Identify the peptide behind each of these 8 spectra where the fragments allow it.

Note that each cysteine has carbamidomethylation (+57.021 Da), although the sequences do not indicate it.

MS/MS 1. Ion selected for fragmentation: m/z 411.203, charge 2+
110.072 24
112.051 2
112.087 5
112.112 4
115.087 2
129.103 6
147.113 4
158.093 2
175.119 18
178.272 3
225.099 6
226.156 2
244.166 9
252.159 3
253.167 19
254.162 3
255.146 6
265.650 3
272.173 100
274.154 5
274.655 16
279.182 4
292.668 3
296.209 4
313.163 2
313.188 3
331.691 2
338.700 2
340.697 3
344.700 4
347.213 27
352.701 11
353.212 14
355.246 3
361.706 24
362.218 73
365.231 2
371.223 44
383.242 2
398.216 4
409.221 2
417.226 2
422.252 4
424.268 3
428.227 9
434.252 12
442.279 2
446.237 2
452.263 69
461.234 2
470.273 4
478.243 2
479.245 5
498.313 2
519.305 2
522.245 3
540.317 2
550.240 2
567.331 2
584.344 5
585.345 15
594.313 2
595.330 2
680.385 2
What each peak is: nothing assigned
Sequence: no reliable match

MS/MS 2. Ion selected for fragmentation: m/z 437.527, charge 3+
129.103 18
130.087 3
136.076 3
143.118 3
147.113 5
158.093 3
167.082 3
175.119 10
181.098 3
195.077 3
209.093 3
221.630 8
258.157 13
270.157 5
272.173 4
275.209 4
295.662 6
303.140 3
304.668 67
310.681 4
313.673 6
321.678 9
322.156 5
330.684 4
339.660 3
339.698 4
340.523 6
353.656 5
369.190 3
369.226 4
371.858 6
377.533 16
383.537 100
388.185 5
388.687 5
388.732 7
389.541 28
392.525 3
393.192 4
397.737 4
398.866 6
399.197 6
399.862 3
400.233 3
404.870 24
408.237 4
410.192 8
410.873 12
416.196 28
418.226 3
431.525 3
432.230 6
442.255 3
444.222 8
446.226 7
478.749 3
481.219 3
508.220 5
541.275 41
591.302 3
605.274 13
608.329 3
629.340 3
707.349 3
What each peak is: 158.093 = y1-NH3; 175.119 = y1; 221.630 = b3++; 258.157 = a2; 270.157 = b4++; 303.140 = y5++; 304.668 = b5-H3PO4++; 322.156 = y2; 353.656 = b5++; 404.870 = prec-H3PO4+++; 416.196 = prec-CH4SO+++; 431.525 = prec-H2O+++; 442.255 = b3; 444.222 = y4-CH4SO; 446.226 = b8-H3PO4++; 508.220 = y4; 541.275 = y5-CH4SO; 605.274 = y5; 608.329 = b5-H3PO4
Sequence: ERRPS(ph)PGEM(ox)R
Certainty: 99%
Cleavages seen: 6 of 9

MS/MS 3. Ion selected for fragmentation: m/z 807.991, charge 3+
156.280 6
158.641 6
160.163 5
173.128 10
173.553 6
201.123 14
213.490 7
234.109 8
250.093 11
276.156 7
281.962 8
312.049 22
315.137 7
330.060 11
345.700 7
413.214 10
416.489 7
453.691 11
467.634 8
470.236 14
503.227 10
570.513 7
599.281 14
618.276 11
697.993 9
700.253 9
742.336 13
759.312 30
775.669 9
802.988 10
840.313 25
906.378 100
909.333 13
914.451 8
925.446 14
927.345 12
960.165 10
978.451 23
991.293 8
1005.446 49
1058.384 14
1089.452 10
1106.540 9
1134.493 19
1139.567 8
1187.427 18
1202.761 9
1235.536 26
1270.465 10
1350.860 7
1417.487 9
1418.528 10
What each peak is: 173.128 = int(IS-CO); 201.123 = int(IS); 276.156 = y2; 413.214 = y3; 453.691 = y7++; 470.236 = y4; 503.227 = y8++; 599.281 = y5; 618.276 = y10++; 700.253 = b12-H2O++; 742.336 = b7-H3PO4; 759.312 = y6; 840.313 = b7; 906.378 = y7; 909.333 = b8-H2O; 927.345 = b8; 1005.446 = y8; 1058.384 = b9; 1089.452 = b10-H3PO4; 1134.493 = y9; 1187.427 = b10; 1235.536 = y10; 1270.465 = b11-H2O
Sequence: KDSNS(ph)DISMETEVFCEGHEK
Certainty: 55%
Alternative assignments: KDS(ph)NSDISMETEVFCEGHEK, probability 40%
Localization is not certain.

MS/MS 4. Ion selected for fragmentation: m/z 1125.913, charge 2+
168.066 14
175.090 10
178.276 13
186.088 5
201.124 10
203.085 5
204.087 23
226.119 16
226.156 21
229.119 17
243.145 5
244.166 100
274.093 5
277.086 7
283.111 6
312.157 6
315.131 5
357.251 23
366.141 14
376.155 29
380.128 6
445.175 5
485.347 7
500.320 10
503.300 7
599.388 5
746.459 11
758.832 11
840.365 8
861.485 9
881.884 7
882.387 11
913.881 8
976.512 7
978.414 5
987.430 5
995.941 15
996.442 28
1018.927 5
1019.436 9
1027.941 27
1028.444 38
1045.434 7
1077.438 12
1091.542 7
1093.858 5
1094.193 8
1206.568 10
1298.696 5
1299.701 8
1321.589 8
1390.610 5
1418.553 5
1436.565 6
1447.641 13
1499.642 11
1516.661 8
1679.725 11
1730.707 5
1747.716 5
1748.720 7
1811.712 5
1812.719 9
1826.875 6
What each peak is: 201.124 = a2; 226.156 = y2-H2O; 229.119 = b2; 244.166 = y2; 312.157 = b3-CH4SO; 357.251 = y3; 376.155 = b3; 485.347 = y4; 503.300 = int(FNKL); 599.388 = y5; 746.459 = y6; 861.485 = y7; 976.512 = y8; 1091.542 = y9; 1206.568 = y10; 1321.589 = y11; 1390.610 = y12-H3PO4; 1447.641 = y13-H3PO4
Sequence: VEM(ox)YS(ph)GS(ph)DDDDDFNKLPK
Certainty: 90%
Alternative assignments: VEM(ox)Y(ph)SGS(ph)DDDDDFNKLPK, probability 5%
Localization is not certain.
Cleavages seen: 12 of 17

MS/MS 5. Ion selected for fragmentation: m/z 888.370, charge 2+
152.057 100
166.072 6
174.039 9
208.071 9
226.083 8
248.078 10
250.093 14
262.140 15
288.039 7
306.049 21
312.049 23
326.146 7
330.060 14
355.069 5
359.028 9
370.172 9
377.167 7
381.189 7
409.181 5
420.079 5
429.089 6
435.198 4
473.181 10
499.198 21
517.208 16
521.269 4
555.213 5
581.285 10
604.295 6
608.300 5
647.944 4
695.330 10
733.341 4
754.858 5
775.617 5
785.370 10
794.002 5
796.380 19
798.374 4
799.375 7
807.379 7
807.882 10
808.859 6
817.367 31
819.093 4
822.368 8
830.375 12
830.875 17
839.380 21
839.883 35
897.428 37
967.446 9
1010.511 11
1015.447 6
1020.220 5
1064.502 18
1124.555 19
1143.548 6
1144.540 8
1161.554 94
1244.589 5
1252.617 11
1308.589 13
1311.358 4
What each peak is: 262.140 = y2; 370.172 = b4-H3PO4; 377.167 = y3; 517.208 = b5-H3PO4; 581.285 = y10++; 604.295 = y5; 733.341 = y6; 839.380 = prec-H3PO4++; 839.883 = prec-H3PO4++ iso1; 967.446 = y8; 1064.502 = y9; 1143.548 = y10-H2O; 1144.540 = y10-H2O iso1; 1161.554 = y10; 1244.589 = y11-CH4SO; 1308.589 = y11
Sequence: T(ph)SAQM(ox)PPPHENIDDK
Certainty: 55%
Alternative assignments: TS(ph)AQM(ox)PPPHENIDDK, probability 40%
Localization is not certain.

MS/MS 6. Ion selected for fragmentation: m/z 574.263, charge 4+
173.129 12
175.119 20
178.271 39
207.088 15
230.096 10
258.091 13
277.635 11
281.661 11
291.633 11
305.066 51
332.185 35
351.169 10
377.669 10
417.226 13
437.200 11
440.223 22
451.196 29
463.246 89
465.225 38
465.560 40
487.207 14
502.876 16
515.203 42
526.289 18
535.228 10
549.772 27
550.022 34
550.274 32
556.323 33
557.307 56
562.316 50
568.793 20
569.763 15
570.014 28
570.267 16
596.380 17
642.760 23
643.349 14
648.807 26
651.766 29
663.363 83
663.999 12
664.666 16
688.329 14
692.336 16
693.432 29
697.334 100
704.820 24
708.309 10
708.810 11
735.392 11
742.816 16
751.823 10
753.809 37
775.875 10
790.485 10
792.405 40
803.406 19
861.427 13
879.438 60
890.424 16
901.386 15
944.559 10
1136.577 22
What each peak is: 175.119 = y1; 207.088 = b2-H3PO4; 230.096 = int(PC-CO); 258.091 = int(PC); 281.661 = y4++; 305.066 = b2; 332.185 = y5++; 377.669 = b6-H2O++; 417.226 = b4-H3PO4; 440.223 = y7++; 451.196 = b7++; 463.246 = y3; 465.225 = y12+++; 465.560 = y12+++ iso1; 487.207 = a4; 515.203 = b4; 549.772 = prec-H3PO4++++; 550.022 = prec-H3PO4++++ iso1; 550.274 = prec-H3PO4++++ iso2; 562.316 = y4; 568.793 = y10++; 569.763 = prec-H2O++++; 570.014 = prec-NH3++++; 570.267 = prec-NH3++++ iso1; 642.760 = b11-H2O++; 648.807 = y11++; 651.766 = b11++; 663.363 = y5; 663.999 = y17+++; 688.329 = y12-H2O++; 697.334 = y12++; 708.309 = b12++; 708.810 = b12++ iso1; 742.816 = b13-H2O++; 751.823 = b13++; 792.405 = y6; 803.406 = b7-H3PO4; 861.427 = y7-H2O; 879.438 = y7; 890.424 = y15++; 901.386 = b7; 1136.577 = y10
Sequence: HS(ph)PIKEEPCGSLSETVCKR
Certainty: 99%
Cleavages seen: 12 of 18

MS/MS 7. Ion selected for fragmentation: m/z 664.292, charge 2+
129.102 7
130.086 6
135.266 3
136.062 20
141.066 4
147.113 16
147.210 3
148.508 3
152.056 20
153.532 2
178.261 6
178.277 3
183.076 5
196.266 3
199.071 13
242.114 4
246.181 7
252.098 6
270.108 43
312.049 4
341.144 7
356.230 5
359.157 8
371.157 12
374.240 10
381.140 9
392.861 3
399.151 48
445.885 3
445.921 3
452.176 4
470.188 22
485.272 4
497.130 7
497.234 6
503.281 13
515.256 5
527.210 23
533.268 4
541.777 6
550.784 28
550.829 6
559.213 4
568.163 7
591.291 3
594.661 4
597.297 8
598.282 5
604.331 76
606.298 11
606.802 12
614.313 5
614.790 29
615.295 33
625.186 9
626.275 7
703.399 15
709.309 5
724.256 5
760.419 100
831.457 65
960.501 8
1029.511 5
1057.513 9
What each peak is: 129.102 = y1-H2O; 130.086 = y1-NH3; 147.113 = y1; 183.076 = b2-H2O; 246.181 = y2; 270.108 = b3-H3PO4; 341.144 = int(TEQ-H2O); 356.230 = y3-H2O; 359.157 = int(TEQ); 374.240 = y3; 399.151 = b4-H3PO4; 470.188 = b5-H3PO4; 485.272 = y4-H2O; 497.130 = b4; 503.281 = y4; 527.210 = b6-H3PO4; 550.784 = y11-H3PO4++; 568.163 = b5; 604.331 = y5; 625.186 = b6; 626.275 = b7-H3PO4; 703.399 = y6; 724.256 = b7; 760.419 = y7; 831.457 = y8; 960.501 = y9; 1029.511 = y10-H3PO4
Sequence: (ac)-SAS(ph)EAGVTEQVK
Certainty: 95%
Cleavages seen: 9 of 11

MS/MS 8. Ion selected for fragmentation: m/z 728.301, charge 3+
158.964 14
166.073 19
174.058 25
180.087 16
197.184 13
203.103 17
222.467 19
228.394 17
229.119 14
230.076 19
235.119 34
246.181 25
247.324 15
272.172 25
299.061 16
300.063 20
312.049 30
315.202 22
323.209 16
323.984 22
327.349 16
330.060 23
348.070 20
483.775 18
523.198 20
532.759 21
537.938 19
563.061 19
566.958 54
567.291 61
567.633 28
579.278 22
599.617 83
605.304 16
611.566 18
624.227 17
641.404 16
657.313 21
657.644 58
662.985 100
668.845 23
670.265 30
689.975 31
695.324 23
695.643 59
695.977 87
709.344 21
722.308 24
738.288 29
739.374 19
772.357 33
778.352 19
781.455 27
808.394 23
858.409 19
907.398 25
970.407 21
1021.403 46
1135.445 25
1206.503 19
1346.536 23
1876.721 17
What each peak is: 174.058 = b1; 246.181 = y2; 315.202 = y3-H3PO4; 523.198 = b4; 532.759 = y10-H3PO4++; 641.404 = y6-H3PO4; 695.643 = prec-H3PO4+++; 695.977 = prec-H3PO4+++ iso1; 738.288 = b6; 739.374 = y6; 808.394 = y7-H3PO4; 1021.403 = b9; 1135.445 = b10; 1346.536 = b13-H3PO4
Sequence: (ac)-MDPHQSPADNAAS(ph)PTKS(ph)VK
Certainty: 95%
Cleavages seen: 7 of 18

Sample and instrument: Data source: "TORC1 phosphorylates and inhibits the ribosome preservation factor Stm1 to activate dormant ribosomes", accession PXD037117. Species in the dataset: Saccharomyces cerevisiae and Homo sapiens. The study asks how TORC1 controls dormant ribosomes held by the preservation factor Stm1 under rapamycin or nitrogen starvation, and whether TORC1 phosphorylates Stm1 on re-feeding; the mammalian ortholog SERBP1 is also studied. These spectra were measured on Orbitrap Fusion Lumos.